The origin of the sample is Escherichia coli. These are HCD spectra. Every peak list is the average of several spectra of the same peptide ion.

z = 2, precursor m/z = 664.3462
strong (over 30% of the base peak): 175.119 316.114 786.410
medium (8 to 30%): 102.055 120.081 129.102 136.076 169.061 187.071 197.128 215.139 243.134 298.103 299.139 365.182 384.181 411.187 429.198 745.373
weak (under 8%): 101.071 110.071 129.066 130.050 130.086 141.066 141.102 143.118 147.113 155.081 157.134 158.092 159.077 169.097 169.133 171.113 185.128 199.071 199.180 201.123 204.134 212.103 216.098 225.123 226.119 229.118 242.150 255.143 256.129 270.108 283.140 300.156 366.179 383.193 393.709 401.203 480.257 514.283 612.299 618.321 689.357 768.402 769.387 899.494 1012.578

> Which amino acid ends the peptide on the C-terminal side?
R, arginine.

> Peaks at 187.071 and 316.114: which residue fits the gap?
For a gap of 129.043, the match is glutamate (E), with residue mass 129.043.

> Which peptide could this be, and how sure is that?
EGELIPASQIDR
Assignment confidence: very strong, 99%

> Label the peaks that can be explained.
101.071: imm. Q | 102.055: a(1) | 141.102: int PA-CO | 158.092: y(1)-NH3 | 159.077: a(2) | 169.061: b(2)-H2O | 169.097: int PA | 175.119: y(1) | 187.071: b(2) | 201.123: int ID-CO | 215.139: int EL-CO | 216.098: int SQ | 225.123: int EL-H2O | 229.118: int ID | 242.150: int QI | 243.134: int EL | 256.129: int PAS | 298.103: b(3)-H2O | 300.156: int GEL | 316.114: b(3) | 393.709: y(7)++ | 401.203: a(4) | 411.187: b(4)-H2O | 429.198: b(4) | 612.299: int PASQID | 618.321: y(5) | 689.357: y(6) | 768.402: y(7)-H2O | 769.387: y(7)-NH3 | 786.410: y(7) | 899.494: y(8) | 1012.578: y(9)

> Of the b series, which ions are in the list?
b2, b3 and b4.

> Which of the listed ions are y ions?
y1, y5, y6, y7, y8 and y9.

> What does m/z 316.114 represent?
m/z: 316.114 | Ion: b(3) | Description: the first 3 residues (EGE), charge 1+